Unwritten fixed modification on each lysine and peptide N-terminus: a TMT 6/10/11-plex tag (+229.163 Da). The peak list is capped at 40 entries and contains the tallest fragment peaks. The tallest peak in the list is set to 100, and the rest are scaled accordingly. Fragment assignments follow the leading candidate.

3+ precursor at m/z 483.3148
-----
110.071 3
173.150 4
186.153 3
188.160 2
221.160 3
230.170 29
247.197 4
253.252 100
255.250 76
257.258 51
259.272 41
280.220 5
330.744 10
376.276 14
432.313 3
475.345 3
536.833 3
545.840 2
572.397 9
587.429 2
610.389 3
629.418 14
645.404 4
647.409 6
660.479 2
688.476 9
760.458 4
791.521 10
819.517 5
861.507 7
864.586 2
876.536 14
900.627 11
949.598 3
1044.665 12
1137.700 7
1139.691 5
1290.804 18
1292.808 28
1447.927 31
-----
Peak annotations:
376.276,y1
475.345,y2
572.397,y3
629.418,y4
760.458,y5
861.507,y6
587.429,b1
688.476,b2
819.517,b3
876.536,b4
536.833,b6^2
660.479,a2
791.521,a3
1447.927,prec
230.170,intact tag
Sequence: KTMGPVK - 99%
Molecular formula: C57[13C]12H121N12[15N]3O15S | Theoretical neutral mass: 1446.9201 Da | Error: +1.7 ppm | Matched intensity: 28% | Measured neutral mass: 1446.923 Da

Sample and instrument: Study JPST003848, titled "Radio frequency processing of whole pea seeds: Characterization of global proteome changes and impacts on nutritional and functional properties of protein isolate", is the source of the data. Organism of origin: Lathyrus oleraceus subsp. oleraceus. Experimental condition: material: seed protein isolate. Peptides were produced with trypsin as the protease. Spectrometer: Q Exactive.